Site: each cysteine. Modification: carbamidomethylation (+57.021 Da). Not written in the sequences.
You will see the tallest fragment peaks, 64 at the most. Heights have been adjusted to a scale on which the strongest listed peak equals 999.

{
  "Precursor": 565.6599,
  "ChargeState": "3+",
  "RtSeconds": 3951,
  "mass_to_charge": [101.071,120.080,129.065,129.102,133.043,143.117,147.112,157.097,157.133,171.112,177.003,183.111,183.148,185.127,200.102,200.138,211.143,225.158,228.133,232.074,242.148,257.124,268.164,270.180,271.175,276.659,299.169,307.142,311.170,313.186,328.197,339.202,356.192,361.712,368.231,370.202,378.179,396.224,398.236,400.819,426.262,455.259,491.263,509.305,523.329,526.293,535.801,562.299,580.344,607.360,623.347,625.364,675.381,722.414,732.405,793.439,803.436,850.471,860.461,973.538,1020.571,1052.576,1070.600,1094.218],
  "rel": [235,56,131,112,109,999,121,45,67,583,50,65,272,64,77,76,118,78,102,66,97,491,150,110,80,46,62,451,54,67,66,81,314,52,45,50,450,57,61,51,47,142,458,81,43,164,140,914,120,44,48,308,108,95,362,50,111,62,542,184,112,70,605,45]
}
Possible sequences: {"GIVGAQVPLGAGIALACK": "near certain, 99%"}
Explained intensity: 88%
Cleavages seen: 15 of 17
Observed mass: 1693.958 Da
Termini: one end was not made by the enzyme
Ion assignments: 101.071 = Imm-Q | 129.065 = int(GA) | 129.102 = y1-H2O | 133.043 = Imm-C(cam) | 143.117 = a2 | 147.112 = y1 | 157.097 = int(VG) | 157.133 = int(IA-CO) | 171.112 = b2 | 183.148 = int(PL-CO) | 185.127 = int(IA) | 200.102 = int(AQ) | 200.138 = int(QV-CO) | 211.143 = int(PL) | 228.133 = int(QV) | 232.074 = int(AC) | 242.148 = int(LGA) | 257.124 = int(GAQ) | 268.164 = int(PLG) | 270.180 = b3 | 299.169 = int(AQV) | 307.142 = y2 | 313.186 = int(AGIA) | 339.202 = int(PLGA) | 356.192 = int(VGAQ) | 378.179 = y3 | 396.224 = int(AQVP) | 398.236 = b5 | 491.263 = y4 | 509.305 = int(PLGAGI) | 526.293 = b6 | 535.801 = y11 2+ | 562.299 = y5 | 607.360 = b7-H2O | 625.364 = b7 | 675.381 = y6 | 722.414 = b8 | 732.405 = y7 | 803.436 = y8 | 860.461 = y9 | 973.538 = y10 | 1020.571 = b12 | 1070.600 = y11

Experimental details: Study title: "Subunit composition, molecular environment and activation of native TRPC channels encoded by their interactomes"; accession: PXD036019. Species in the dataset: Mus musculus and Rattus norvegicus. Recorded for this sample: material: brain plasma membrane-enriched fraction; genotype: TRPC1 knockout; treatment: affinity purification with anti-TRPC1 antibodies (1A+1B); extract: solubilised in ComplexioLyte CL-91. Peptides were produced with trypsin as the protease.